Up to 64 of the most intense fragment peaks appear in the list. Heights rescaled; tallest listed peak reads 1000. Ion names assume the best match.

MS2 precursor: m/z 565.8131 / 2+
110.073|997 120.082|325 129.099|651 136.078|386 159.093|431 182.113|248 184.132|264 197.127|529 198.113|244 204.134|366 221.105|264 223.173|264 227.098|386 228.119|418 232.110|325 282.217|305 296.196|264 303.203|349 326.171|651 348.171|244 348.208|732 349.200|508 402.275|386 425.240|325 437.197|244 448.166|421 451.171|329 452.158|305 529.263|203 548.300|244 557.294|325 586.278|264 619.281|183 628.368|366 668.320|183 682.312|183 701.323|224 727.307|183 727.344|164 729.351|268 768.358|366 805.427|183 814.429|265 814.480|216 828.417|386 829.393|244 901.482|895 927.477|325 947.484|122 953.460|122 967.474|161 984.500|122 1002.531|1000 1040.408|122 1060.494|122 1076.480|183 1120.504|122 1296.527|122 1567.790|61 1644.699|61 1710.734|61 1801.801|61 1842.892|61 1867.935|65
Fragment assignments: y2 at 204.134, y3 at 303.203, y4 at 402.275, y6 at 628.368, y8 at 901.482, y9 at 1002.531, b6 at 729.351, b7 at 828.417, b8 at 927.477, b9 at 984.500, b9-NH3 at 967.474, precursor-NH3(2+) at 557.294, internal PEV at 326.171, internal PEVV at 425.240, imm. W at 159.093
Top candidate: KTSWPEVVGK (confident)
Modified residues: none | Theoretical neutral mass: 1129.6132 Da | Precursor mass error: -1.3 ppm | Bonds covered: 7 of 9 | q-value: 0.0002 | Neutral mass: 1129.612 Da | Stretches of unproven order: S3-W4, P5-E6

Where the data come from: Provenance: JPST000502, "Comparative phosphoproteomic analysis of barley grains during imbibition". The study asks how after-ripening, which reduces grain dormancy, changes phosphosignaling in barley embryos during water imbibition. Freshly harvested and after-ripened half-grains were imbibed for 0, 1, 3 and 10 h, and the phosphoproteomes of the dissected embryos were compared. Embryos from imbibed half-grains were extracted in 8 M urea, digested with Lys-C and trypsin, and SDB-XC desalted. Phosphopeptides were enriched by HAMMOC titania tips and analysed by LC-MS/MS on a TripleTOF 5600. Experimental condition: organism: Hordeum vulgare; strain: Golden Promise; material: embryo; extract: phosphopeptide enrichment (HAMMOC, titania). The protease here was trypsin. The data come from TripleTOF 5600.